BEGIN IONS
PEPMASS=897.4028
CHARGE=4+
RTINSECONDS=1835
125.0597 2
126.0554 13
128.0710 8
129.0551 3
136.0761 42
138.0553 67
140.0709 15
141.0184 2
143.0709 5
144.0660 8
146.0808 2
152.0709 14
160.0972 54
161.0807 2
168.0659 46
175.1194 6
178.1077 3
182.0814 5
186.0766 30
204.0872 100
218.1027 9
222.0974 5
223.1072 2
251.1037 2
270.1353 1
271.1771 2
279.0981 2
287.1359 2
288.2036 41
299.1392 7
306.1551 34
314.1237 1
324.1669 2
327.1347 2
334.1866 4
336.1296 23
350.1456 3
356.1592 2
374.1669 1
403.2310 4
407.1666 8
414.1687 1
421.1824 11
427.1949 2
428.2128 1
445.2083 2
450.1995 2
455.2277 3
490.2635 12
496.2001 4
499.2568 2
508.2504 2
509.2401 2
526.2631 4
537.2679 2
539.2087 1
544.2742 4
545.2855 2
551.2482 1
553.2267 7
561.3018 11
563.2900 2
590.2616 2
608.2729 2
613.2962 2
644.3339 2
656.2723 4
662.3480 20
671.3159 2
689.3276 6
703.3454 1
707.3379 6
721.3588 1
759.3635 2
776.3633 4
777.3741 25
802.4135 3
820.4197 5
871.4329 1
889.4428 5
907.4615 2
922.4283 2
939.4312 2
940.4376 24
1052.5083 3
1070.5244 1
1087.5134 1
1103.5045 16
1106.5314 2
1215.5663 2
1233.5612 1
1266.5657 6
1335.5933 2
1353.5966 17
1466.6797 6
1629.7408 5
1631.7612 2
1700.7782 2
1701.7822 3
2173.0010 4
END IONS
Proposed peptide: unknown

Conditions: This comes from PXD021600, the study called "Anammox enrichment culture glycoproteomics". Species in the dataset: Candidatus Kuenenia stuttgartensis and Candidatus Brocadia sapporoensis. Sample details: material: enrichment culture biomass. The proteins were cleaved with trypsin. Fragmentation was carried out by HCD, with Q Exactive as the instrument.